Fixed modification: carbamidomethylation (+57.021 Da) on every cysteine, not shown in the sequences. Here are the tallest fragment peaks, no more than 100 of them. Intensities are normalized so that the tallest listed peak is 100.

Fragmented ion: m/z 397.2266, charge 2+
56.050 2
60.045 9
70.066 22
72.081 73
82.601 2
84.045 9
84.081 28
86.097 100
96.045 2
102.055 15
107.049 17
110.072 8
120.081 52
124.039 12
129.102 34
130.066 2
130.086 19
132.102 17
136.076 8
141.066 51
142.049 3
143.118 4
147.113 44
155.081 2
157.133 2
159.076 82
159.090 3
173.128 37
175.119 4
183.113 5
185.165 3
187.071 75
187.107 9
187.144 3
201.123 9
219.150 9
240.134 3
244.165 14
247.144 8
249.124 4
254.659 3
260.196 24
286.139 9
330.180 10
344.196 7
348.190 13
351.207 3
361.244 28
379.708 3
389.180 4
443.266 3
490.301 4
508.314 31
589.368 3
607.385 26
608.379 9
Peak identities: 147.11 = y1 +K; 260.20 = y2 +L; 361.24 = y3 +T; 508.31 = y4 +F; 254.66 = y4++; 607.39 = y5 +V; 187.07 = b2 +GE; 286.14 = b3 +V; 129.10 = y1-H2O; 130.09 = y1-NH3; 490.30 = y4-H2O; 589.37 = y5-H2O; 159.08 = a2; 219.15 = VF-CO internal; 247.14 = VF internal; 249.12 = FT internal; 330.18 = VFT-H2O internal; 348.19 = VFT internal; 72.08 = Imm-V; 84.05 = Imm-E-H2O; 84.08 = Imm-K-NH3; 86.10 = Imm-L/I; 102.06 = Imm-E; 120.08 = Imm-F
Candidate sequences:
1) GEVFTLK	confident
Chemical formula: C37H60N8O11; Calculated mass: 792.4382 Da; Share of listed intensity explained: 71%; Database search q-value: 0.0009; Observed mass: 792.439 Da; Residues whose order the peaks leave open: G1-E2

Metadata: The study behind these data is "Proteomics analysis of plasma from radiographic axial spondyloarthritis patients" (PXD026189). The specimen is from Homo sapiens. Plasma proteomics of biologic-naive axial spondyloarthritis patients before and during treatment with the TNF inhibitor adalimumab, sampled at baseline, day 3-5, week 2 and week 14. Patients were classified as responders or non-responders by ASAS20 at week 14 to find markers of treatment effect and response. Experimental condition: material: depleted plasma; time: baseline; treatment: none (pre-treatment); clinical group: axial spondyloarthritis, responder. Enzymatic digestion was performed using trypsin. Note that the instrument was Q Exactive HF.